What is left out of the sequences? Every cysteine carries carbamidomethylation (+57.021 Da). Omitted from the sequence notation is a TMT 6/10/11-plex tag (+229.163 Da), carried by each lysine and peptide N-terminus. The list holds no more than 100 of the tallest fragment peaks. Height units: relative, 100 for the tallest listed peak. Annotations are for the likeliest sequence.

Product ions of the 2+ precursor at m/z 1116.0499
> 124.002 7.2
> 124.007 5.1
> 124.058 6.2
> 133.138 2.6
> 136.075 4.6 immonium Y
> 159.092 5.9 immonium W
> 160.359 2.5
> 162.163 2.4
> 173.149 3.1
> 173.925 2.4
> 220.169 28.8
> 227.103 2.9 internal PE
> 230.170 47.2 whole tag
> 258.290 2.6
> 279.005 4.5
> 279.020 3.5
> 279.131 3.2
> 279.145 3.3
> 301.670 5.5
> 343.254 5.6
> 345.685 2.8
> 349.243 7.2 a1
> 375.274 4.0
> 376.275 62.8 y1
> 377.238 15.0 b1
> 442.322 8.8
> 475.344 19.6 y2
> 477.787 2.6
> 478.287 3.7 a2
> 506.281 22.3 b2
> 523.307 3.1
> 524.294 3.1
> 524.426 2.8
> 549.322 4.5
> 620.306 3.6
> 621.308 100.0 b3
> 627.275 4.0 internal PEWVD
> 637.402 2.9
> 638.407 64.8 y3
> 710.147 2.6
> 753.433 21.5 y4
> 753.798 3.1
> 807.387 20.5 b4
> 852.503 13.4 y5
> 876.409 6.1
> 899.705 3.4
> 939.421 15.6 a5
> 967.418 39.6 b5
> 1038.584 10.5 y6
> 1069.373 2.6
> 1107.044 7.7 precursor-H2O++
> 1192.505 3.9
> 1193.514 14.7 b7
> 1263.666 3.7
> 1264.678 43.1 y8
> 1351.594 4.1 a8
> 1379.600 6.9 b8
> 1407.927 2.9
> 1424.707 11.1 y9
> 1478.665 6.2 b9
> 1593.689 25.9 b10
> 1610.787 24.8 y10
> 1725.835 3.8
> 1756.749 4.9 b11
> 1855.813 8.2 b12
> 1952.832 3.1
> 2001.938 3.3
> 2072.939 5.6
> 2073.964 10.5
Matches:
- FEDWCPEWVDYVK | very high
PTMs: only the fixed ones | Formula: C100[13C]8H149N19[15N]2O28S | Theoretical neutral mass: 2230.0811 Da | Mass error: +1.9 ppm | Explained intensity: 78% | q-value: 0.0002 | Protein's organism: Oceanidesulfovibrio marinus | Residues whose order the peaks leave open: P6-E7

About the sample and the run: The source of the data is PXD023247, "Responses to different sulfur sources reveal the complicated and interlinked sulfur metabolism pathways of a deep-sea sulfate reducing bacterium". The sample material stems from Oceanidesulfovibrio marinus. Sample details: run type: fraction series; strain: CS1; material: cells. Proteins were digested with trypsin. Measured on Q Exactive Plus (HCD).